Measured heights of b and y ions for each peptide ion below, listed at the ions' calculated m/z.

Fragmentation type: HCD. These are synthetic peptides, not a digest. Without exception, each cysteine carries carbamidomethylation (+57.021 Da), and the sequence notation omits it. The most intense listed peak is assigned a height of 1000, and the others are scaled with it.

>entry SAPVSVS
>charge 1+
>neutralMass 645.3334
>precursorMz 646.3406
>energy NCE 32
Peak m/z  INTENSITY  label
159.076  60  b2
205.118  50  y2
256.129  750  b3
292.150  140  y3
355.198  240  b4
391.219  40  y4
442.230  140  b5
488.271  1000  y5
541.298  40  b6

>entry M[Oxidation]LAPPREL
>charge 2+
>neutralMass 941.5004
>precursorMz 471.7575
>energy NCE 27
Peak m/z  INTENSITY  label
261.127  430  b2
306.179  70  y5²⁺
332.164  390  b3
341.698  10  y6²⁺
514.298  50  y4
611.351  1000  y5
682.388  470  y6
795.472  50  y7

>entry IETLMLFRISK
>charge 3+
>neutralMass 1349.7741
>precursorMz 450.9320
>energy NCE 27
Peak m/z  INTENSITY  label
147.113  70  y1
234.145  70  y2
243.134  350  b2
325.703  10  y5²⁺
344.182  80  b3
347.229  30  y3
382.245  40  y6²⁺
447.765  250  y7²⁺
503.330  70  y4
504.307  240  y8²⁺
554.831  1000  y9²⁺
588.306  20  b5
619.352  750  y10²⁺
650.398  330  y5
763.482  400  y6
894.523  530  y7
1004.560  20  b8
1007.607  70  y8

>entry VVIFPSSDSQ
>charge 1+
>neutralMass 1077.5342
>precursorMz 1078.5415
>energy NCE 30
Peak m/z  INTENSITY  label
147.076  30  y1
199.144  270  b2
234.108  60  y2
312.228  320  b3
349.135  20  y3
436.167  50  y4
459.297  40  b4
523.199  40  y5
620.252  1000  y6
767.321  350  y7

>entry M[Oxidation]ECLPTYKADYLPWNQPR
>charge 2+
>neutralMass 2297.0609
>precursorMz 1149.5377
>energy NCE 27
Peak m/z  INTENSITY  label
272.172  116  y2
277.085  93  b2
400.230  70  y3
437.116  395  b3
514.273  47  y4
550.200  209  b4
700.353  23  y5
775.891  23  y12²⁺
797.405  1000  y6
874.941  395  y14²⁺
910.489  209  y7
911.364  93  b7
931.483  116  y15²⁺
1011.499  186  y16²⁺
1073.553  326  y8
1076.020  23  y17²⁺
1110.496  70  b9
1188.580  233  y9
1225.523  116  b10
1259.617  395  y10
1387.712  279  y11
1501.670  186  b12
1550.775  93  y12
1651.823  47  y13
1748.875  628  y14

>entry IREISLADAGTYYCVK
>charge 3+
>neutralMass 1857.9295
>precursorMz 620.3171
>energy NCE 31
Peak m/z  INTENSITY  label
136.075  290  imm(Y)
147.113  300  y1
246.181  100  y2
270.192  30  b2
300.179  30  b5²⁺
356.721  50  b6²⁺
366.673  80  y5²⁺
392.240  50  b7²⁺
399.235  60  b3
406.212  330  y3
449.753  160  b8²⁺
485.272  30  b9²⁺
512.319  210  b4
564.306  30  b11²⁺
569.275  590  y4
599.351  710  b5
712.435  850  b6
732.339  620  y5
783.472  400  b7
833.386  250  y6
890.408  640  y7
898.499  1000  b8
961.445  150  y8
969.536  130  b9
1026.558  110  b10
1076.472  170  y9
1147.509  50  y10

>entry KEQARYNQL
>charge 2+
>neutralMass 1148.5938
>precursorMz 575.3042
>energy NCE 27
Peak m/z  INTENSITY  label
509.757  800  b8²⁺
892.464  800  y7
1021.506  1000  y8

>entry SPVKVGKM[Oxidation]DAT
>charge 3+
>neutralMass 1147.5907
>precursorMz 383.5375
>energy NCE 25
Peak m/z  INTENSITY  label
120.066  364  y1
185.092  205  b2
191.103  45  y2
256.166  23  b5²⁺
284.160  45  b3
412.255  45  b4
422.241  23  b8²⁺
433.226  250  y8²⁺
479.755  182  b9²⁺
482.760  819  y9²⁺
511.324  23  b5
515.273  159  b10²⁺
531.287  1000  y10²⁺
638.281  159  y6
737.350  341  y7
865.445  159  y8